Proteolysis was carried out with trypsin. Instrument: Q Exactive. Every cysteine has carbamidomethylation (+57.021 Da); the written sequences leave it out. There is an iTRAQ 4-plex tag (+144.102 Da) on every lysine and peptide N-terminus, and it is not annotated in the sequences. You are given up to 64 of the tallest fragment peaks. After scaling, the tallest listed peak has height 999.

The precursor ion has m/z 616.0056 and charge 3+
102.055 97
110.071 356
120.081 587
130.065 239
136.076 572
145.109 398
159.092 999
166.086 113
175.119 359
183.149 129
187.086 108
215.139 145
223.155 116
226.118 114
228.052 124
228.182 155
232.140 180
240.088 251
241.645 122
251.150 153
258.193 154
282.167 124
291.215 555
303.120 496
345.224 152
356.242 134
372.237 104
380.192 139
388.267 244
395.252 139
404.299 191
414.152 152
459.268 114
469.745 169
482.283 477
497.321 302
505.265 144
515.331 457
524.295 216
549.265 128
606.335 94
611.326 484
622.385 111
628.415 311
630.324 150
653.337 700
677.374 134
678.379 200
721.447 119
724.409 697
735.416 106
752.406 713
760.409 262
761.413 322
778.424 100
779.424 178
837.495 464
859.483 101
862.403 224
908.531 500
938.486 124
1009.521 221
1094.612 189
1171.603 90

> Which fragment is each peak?
175.119 [y1 +R], 232.140 [y2 +G], 345.224 [y3 +L], 482.283 [y4 +H], 241.645 [y4^2], 611.326 [y5 +E], 724.409 [y6 +L], 837.495 [y7 +L], 908.531 [y8 +A], 1094.612 [y9 +W], 282.167 [b1 +H], 395.252 [b2 +L], 524.295 [b3 +E], 653.337 [b4 +E], 752.406 [b5 +V], 938.486 [b6 +W], 469.745 [b6^2], 1009.521 [b7 +A], 505.265 [b7^2], 223.155 [HL-CO internal], 251.150 [HL internal], 380.192 [LEH internal], 102.055 [immonium E], 110.071 [immonium H], 159.092 [immonium W], 145.109 [tag ion]

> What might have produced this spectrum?
1) HLEEVWALLEHLGR [almost certain, 99%]